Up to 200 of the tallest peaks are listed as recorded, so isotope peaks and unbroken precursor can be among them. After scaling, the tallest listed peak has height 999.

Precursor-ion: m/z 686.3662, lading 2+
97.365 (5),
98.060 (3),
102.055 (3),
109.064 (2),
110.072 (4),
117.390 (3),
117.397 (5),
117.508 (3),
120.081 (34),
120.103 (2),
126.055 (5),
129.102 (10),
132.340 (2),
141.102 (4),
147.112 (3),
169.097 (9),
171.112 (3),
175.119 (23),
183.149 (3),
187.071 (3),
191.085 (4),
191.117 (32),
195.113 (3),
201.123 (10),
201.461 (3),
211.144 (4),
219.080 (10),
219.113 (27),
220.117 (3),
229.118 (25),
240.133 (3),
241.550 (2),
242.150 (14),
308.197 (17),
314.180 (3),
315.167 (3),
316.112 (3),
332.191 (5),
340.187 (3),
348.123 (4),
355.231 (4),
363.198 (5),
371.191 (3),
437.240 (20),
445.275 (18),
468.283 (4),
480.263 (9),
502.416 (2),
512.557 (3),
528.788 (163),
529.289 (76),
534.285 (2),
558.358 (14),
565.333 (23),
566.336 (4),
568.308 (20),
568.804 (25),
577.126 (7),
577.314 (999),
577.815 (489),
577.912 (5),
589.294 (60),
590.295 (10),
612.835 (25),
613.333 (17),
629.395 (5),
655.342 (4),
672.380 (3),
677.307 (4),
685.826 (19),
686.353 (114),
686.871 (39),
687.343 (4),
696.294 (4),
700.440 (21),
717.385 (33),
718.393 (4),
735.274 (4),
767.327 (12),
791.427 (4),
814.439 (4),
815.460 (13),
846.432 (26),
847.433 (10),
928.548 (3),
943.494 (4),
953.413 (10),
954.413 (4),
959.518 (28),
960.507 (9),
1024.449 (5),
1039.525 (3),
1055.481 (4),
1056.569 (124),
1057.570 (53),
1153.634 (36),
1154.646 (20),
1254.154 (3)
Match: FAPPLEKPETSR (prob. 99%)
Molecular formula: C62H98N16O19; Calculated mass: 1370.7194 Da; Backbone bonds with an ion: 9 of 11; Protein match: Aconitase (Pden_4567, A1BAT6); Location: 915-926; Protein's organism: Paracoccus denitrificans; Order not shown by the fragments: P8-E9, T10-S11
Peak assignments: 175.119 y1, 363.198 y3, 589.294 y5, 717.385 y6, 846.432 y7, 959.518 y8, 480.263 y8++, 1056.569 y9, 528.788 y9++, 577.314 y10++, 612.835 y11++, 219.113 b2, 655.342 b6, 568.308 y10-H2O++, 568.804 y10-NH3++, 191.117 a2, 141.102 internal AP-CO, 169.097 internal AP, 183.149 internal PL-CO, 195.113 internal PP, 211.144 internal PL, 308.197 internal PPL, 340.187 internal PLE, 437.240 internal PPLE, 468.283 internal PLEK, 565.333 internal PPLEK, 102.055 E immonium, 120.081 F immonium, 220.117 b2 M+1, 529.289 y9++ M+1, 566.336 internal PPLEK M+1, 577.815 y10++ M+1, 590.295 y5 M+1, 613.333 y11++ M+1, 718.393 y6 M+1, 847.433 y7 M+1, 1057.570 y9 M+1

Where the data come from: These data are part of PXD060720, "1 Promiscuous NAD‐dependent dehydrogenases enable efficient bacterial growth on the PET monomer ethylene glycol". Sample source (organism): Paracoccus denitrificans SD1. Conditions of this sample: material: cells. Proteins were proteolysed with trypsin. Acquisition: HCD on Orbitrap Exploris 480.